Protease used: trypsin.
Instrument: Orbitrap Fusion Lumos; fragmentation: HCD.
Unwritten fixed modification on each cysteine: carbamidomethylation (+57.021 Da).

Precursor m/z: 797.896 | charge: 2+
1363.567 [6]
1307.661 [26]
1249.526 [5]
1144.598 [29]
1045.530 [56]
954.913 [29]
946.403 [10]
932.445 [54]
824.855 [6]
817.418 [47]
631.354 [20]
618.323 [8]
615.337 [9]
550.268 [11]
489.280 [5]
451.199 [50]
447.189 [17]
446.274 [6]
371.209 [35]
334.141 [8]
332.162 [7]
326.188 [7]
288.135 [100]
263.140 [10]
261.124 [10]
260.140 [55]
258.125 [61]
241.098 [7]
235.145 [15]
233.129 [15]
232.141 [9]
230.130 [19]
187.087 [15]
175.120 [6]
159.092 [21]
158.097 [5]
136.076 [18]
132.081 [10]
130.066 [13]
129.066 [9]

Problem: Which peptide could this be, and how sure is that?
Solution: TWYVIDGEGQTLGR 99%

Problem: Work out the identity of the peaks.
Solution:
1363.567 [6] unknown
1307.661 [26] y12
1249.526 [5] unknown
1144.598 [29] y11
1045.530 [56] y10
954.913 [29] unknown
946.403 [10] unknown
932.445 [54] y9
824.855 [6] unknown
817.418 [47] y8
631.354 [20] y6
618.323 [8] unknown
615.337 [9] unknown
550.268 [11] b4
489.280 [5] unknown
451.199 [50] b3
447.189 [17] unknown
446.274 [6] y4
371.209 [35] unknown
334.141 [8] unknown
332.162 [7] unknown
326.188 [7] unknown
288.135 [100] b2
263.140 [10] internal-YV
261.124 [10] unknown
260.140 [55] a2
258.125 [61] unknown
241.098 [7] unknown
235.145 [15] internal-YV-CO
233.129 [15] unknown
232.141 [9] y2
230.130 [19] unknown
187.087 [15] unknown
175.120 [6] y1
159.092 [21] imm. W
158.097 [5] unknown
136.076 [18] imm. Y
132.081 [10] unknown
130.066 [13] unknown
129.066 [9] unknown

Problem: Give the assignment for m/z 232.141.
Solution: The signal at m/z 232.141 corresponds to y2, namely the last 2 residues (GR), charge 1+.